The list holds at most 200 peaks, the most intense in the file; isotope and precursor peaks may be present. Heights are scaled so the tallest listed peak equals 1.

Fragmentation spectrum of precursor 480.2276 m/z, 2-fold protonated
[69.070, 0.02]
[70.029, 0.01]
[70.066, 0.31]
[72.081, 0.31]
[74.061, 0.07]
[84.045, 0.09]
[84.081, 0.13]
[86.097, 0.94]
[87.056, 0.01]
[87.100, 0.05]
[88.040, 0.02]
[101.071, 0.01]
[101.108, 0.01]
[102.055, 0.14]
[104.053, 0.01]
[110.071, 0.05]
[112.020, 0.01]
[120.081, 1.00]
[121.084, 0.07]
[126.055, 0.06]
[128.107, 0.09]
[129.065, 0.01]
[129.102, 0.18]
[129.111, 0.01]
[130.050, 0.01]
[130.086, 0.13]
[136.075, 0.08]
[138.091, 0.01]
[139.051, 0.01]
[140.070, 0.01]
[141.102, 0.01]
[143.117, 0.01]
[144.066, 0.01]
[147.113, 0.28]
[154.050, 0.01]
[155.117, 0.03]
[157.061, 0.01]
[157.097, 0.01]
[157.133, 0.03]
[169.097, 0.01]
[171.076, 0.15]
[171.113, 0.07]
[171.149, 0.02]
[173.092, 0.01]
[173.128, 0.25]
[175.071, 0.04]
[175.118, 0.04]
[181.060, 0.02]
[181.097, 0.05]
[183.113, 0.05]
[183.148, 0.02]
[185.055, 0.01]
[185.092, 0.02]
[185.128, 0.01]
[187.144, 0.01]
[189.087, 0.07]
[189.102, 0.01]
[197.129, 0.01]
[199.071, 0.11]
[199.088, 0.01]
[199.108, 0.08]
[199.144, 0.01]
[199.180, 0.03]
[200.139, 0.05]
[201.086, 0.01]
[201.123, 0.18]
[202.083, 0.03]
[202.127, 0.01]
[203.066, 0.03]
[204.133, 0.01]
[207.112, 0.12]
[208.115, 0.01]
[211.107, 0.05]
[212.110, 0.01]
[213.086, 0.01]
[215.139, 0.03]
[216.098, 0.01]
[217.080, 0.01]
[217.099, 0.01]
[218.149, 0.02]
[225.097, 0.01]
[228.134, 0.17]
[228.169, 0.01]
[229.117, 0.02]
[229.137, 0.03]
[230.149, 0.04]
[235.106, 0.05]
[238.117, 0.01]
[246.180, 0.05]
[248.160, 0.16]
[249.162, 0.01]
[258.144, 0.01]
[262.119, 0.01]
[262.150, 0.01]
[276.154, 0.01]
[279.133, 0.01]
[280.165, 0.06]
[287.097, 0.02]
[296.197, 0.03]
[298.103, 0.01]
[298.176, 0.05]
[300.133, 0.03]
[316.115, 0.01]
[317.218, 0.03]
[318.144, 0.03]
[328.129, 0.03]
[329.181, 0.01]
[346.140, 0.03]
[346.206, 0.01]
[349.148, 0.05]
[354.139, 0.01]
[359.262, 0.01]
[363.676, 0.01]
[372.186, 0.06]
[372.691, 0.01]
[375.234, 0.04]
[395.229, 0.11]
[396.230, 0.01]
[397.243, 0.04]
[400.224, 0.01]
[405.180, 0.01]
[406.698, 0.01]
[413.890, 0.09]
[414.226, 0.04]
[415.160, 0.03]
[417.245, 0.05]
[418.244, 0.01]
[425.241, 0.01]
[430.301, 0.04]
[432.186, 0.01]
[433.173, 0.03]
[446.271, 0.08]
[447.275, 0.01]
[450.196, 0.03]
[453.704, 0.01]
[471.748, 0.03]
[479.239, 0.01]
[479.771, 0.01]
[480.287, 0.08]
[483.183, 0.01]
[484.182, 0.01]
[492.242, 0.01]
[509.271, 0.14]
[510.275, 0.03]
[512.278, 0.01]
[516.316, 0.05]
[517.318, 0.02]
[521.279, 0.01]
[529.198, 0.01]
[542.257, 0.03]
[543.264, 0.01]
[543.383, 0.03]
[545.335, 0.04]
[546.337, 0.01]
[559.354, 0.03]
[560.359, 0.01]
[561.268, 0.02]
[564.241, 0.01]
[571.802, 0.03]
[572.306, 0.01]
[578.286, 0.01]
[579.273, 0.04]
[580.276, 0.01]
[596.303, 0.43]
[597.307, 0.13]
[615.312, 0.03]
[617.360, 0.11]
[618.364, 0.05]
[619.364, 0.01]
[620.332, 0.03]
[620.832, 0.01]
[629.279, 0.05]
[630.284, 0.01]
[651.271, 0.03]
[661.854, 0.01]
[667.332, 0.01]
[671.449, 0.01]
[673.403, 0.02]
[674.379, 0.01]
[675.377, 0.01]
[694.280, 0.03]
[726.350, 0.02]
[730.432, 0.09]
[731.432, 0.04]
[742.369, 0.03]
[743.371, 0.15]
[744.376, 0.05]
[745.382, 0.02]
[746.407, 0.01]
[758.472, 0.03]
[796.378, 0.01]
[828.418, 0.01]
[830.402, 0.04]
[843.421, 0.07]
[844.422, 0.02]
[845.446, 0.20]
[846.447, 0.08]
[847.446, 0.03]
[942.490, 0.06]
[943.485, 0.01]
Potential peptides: {"ESFSNFTK": 0.99}
Molecular formula: C43H62N10O15; Monoisotopic mass: 958.4396 Da; Share of listed intensity explained: 38%; Protein: HMG box domain-containing protein (NEZAVI_LOCUS5501, A0A9P0EH93); Protein positions: 39-46; Species: Nezara viridula
Interpreted peaks:
- 74.061: imm. T
- 84.045: imm. E-H2O
- 84.081: imm. K-NH3
- 87.056: imm. N
- 101.108: imm. K
- 102.055: a1
- 120.081: imm. F
- 121.084: imm. F isotope
- 129.102: y1-H2O
- 130.086: y1-NH3
- 147.113: y1
- 189.087: a2
- 199.071: b2-H2O
- 217.080: b2
- 230.149: y2-H2O
- 248.160: y2
- 249.162: y2 isotope
- 346.140: b3-H2O
- 349.148: int FSN
- 363.676: y6-NH3++
- 372.186: y6++
- 372.691: y6++ isotope
- 395.229: y3
- 396.230: y3 isotope
- 406.698: y7-H2O++
- 433.173: b4-H2O
- 450.196: int SNFT
- 492.242: y4-NH3
- 509.271: y4
- 510.275: y4 isotope
- 578.286: y5-H2O
- 579.273: y5-NH3
- 580.276: y5-NH3 isotope
- 596.303: y5
- 597.307: y5 isotope
- 694.280: b6-H2O
- 726.350: y6-NH3
- 743.371: y6
- 744.376: y6 isotope
- 745.382: y6 2nd isotope
- 830.402: y7
Likely interfering peptide: VTPTVVTLSHEEK (3+), giving b2 201.123, y2 276.154, b3 298.176, y4 542.257, y6 742.369, y7 843.421, y8 942.490

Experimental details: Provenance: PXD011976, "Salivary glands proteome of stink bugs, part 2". This one is from Nezara viridula. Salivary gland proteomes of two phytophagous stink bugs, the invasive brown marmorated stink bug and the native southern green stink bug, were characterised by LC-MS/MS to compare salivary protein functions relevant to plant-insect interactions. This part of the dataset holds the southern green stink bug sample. The sample: material: salivary glands; sex and stage: mature female; extract: soluble protein extract, trypsin digest. The digest was prepared with trypsin. Run on Q Exactive Plus.